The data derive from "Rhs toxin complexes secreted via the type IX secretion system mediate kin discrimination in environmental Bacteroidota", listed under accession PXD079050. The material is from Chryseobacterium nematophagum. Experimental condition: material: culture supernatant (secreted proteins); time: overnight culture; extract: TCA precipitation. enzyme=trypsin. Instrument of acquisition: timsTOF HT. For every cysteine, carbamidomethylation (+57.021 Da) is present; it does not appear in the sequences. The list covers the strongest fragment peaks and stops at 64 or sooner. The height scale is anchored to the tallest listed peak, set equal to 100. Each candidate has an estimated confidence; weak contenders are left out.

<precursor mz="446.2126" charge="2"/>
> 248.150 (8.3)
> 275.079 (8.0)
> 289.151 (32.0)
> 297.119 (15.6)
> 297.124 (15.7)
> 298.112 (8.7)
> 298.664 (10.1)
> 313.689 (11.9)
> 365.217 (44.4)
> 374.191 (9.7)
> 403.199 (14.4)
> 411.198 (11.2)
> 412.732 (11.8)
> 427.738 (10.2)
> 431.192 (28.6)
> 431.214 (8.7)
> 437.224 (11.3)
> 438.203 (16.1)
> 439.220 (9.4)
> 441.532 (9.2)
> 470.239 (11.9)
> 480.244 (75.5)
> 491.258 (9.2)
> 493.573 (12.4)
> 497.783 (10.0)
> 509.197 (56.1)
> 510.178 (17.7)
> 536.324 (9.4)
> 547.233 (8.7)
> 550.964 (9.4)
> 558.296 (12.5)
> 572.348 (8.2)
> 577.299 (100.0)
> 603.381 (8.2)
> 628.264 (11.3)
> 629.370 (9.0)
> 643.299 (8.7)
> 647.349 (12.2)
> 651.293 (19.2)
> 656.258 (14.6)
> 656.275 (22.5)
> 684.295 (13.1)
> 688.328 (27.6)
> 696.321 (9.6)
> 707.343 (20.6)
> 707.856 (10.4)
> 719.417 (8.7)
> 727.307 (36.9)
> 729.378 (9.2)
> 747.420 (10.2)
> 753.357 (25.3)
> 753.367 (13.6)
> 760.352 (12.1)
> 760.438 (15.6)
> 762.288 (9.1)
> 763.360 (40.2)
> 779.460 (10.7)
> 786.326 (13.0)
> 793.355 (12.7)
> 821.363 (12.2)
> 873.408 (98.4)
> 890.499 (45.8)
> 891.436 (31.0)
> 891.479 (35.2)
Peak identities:
289.151: y5^2+
297.119: b3-18
365.217: y3
431.192: PDFA internal
480.244: y4
509.197: b5-18
510.178: b5-17
577.299: y5
688.328: y6-18
727.307: b7-18
763.360: y7
Best match: QGEPDFAK (confidence 98%)
Mods: none; Monoisotopic mass: 890.4134 Da; Mass error: -3.1 ppm; Bonds covered: 4 of 7; Order taken from the database: G2-E3, F6-K8